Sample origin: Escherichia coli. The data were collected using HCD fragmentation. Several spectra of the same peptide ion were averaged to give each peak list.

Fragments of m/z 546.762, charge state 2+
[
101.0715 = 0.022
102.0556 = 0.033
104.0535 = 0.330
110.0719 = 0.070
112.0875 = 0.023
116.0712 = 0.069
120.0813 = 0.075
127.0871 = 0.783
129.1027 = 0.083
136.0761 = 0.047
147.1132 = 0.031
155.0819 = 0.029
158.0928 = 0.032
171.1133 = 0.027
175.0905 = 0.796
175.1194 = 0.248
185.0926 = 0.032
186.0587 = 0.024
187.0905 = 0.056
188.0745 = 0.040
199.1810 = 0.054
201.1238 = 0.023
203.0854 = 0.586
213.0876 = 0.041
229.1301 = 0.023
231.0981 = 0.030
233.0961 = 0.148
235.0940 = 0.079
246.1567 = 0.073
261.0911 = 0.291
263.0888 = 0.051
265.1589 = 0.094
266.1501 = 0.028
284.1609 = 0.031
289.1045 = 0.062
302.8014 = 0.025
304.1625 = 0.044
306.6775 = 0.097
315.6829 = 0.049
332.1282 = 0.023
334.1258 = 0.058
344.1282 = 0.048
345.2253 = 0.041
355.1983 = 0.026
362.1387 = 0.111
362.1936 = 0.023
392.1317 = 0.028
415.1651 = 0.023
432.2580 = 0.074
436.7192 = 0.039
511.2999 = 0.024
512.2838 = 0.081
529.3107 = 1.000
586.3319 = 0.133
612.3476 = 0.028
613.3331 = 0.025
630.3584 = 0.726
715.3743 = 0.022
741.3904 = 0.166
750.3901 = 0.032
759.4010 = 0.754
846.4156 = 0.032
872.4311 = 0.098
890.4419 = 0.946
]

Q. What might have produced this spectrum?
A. AMMETPSVAR
Conf.: 0.99
Next best: none

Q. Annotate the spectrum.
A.
- y5, 529.3107
- y8, 890.4419
- a2, 175.0905
- y7, 759.4010
- y6, 630.3584
- b2, 203.0854
- imm(M), 104.0535
- int ME, 261.0911
- y1, 175.1194
- y7-H2O, 741.3904
- int ME-CO, 233.0961
- int MET, 362.1387
- y8-H2O, 872.4311
- y6-H2O 2+, 306.6775
- y5 2+, 265.1589
- y5-NH3, 512.2838
- int MM-CO, 235.0940
- y4, 432.2580
- y2, 246.1567
- b3, 334.1258
- int MM, 263.0888
- y6 2+, 315.6829
- int MET-H2O, 344.1282
- int ET-H2O, 213.0876
- y3, 345.2253
- y8-H2O 2+, 436.7192
- imm(E), 102.0556
- y1-NH3, 158.0928
- int PS, 185.0926
- int PSV, 284.1609
- int ET, 231.0981
- int PSV-H2O, 266.1501
- int MME, 392.1317
- y6-H2O, 612.3476
- int VA, 171.1133
- int PSVA, 355.1983
- y6-NH3, 613.3331
- y5-H2O, 511.2999
- imm(R-NH3), 112.0875
- y2-NH3, 229.1301

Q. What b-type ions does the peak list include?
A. b2 and b3.